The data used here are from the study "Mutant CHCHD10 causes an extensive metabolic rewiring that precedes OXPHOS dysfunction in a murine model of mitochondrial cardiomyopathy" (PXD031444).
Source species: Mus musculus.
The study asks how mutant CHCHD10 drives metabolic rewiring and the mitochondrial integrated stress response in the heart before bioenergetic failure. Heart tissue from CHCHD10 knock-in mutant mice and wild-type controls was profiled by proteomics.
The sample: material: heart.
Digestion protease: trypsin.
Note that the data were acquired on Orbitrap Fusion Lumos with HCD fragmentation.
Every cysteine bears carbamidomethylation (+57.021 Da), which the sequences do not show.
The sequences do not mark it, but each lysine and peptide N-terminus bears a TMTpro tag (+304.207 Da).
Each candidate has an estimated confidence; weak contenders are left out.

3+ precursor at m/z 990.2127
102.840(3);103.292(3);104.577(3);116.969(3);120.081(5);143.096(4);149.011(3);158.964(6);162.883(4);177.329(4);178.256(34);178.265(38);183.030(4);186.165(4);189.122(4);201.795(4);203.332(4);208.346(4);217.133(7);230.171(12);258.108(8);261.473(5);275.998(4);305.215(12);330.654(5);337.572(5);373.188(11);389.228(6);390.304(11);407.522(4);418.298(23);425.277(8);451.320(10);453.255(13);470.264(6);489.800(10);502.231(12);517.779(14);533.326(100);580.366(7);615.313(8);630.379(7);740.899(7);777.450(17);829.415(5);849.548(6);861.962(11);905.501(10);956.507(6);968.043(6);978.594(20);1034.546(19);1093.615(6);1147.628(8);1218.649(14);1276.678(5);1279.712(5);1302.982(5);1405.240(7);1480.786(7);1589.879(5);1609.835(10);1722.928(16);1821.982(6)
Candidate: LDPFQELVLESNSVDELREK
Match probability: 99%
Molecular formula: C119[13C]14H216N28[15N]4O43; Cleavages seen: 16 of 19; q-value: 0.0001; Source protein: Ubiquitin carboxyl-terminal hydrolase 47 (Usp47, Q8BY87); Organism: Mus musculus; Precursor neutral mass: 2967.616 Da; Order taken from the database: S11-N12, S13-V14, L17-R18
Assignments:
m/z 120.081: imm. F
m/z 258.108: QE internal
m/z 305.215: intact tag
m/z 373.188: PFQ internal
m/z 390.304: a1
m/z 418.298: b1
m/z 425.277: y4 2+
m/z 451.320: y1
m/z 470.264: QELV internal
m/z 489.800: y5 2+
m/z 502.231: PFQE internal
m/z 533.326: b2
m/z 580.366: y2
m/z 615.313: PFQEL internal
m/z 630.379: b3
m/z 740.899: y10 2+
m/z 777.450: b4
m/z 849.548: y4
m/z 861.962: y12 2+
m/z 905.501: b5
m/z 968.043: y14 2+
m/z 978.594: y5
m/z 1034.546: b6
m/z 1093.615: y6
m/z 1147.628: b7
m/z 1218.649: y18 2+
m/z 1279.712: y8
m/z 1480.786: y10
m/z 1609.835: y11
m/z 1722.928: y12
m/z 1821.982: y13